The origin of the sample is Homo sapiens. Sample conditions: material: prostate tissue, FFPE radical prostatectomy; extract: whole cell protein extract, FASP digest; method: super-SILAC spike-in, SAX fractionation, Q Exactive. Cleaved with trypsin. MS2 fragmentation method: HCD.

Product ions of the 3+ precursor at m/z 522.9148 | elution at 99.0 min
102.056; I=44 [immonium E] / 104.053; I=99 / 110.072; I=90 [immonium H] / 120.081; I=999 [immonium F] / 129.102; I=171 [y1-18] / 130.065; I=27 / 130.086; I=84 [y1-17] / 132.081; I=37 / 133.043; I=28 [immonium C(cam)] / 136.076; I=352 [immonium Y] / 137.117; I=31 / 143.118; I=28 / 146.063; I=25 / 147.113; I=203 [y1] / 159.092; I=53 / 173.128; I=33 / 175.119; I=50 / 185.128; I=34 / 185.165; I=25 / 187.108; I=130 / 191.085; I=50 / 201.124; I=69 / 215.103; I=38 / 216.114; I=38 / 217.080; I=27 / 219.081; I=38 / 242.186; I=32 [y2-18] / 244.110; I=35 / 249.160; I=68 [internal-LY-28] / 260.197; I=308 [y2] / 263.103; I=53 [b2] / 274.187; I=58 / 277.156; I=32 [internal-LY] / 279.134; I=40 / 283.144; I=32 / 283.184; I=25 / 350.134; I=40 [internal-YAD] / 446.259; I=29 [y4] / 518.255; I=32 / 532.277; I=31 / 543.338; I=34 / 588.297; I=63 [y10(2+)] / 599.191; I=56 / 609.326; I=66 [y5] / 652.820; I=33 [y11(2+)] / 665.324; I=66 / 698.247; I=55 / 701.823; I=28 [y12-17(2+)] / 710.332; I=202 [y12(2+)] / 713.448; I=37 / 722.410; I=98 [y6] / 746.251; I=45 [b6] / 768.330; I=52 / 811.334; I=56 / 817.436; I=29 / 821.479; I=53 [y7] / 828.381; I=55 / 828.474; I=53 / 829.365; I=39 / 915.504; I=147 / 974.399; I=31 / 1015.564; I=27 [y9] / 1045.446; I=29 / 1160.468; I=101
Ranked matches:
* FN(deam)EC(cam)GHVLYADIK: confident
Molecular formula: C70H103N17O22S | Protein: Heterogeneous nuclear ribonucleoprotein M (HNRNPM, P52272) | Location: 673-685 | Order not fixed by the main ion series: G5-H6, A10-D11